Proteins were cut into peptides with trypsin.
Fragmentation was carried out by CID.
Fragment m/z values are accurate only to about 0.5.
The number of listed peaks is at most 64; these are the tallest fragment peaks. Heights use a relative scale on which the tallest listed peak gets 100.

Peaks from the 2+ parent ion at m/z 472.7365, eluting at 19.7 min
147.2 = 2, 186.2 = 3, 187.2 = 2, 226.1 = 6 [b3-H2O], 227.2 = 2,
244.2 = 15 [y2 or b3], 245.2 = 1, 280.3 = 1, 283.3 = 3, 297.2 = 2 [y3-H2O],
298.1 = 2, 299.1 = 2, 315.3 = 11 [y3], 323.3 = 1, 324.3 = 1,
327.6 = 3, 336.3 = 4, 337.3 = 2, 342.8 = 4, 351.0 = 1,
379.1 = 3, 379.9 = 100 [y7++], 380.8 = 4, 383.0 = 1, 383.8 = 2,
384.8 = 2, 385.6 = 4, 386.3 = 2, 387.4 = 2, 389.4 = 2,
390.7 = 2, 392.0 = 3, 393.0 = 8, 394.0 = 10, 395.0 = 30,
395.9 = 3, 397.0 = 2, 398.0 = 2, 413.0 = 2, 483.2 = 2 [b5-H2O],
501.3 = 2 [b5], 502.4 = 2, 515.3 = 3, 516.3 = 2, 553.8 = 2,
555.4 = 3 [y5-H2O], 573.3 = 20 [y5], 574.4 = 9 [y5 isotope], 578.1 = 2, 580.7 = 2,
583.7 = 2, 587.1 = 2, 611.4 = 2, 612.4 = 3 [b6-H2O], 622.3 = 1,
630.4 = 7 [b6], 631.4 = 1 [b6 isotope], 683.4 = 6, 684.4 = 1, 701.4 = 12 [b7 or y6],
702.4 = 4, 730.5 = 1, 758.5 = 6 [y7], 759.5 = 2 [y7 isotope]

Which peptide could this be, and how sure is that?
* ADGKEEAPK - firm

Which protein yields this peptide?
Small ribosomal subunit protein uS2 (rpsB, Q6MGY6, Bdellovibrio bacteriovorus), residues 248 to 256.

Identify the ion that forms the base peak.
The peak at m/z 379.9 belongs to y7++, i.e. the last 7 residues (GKEEAPK), charge 2+.

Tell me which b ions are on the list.
b5 and b6.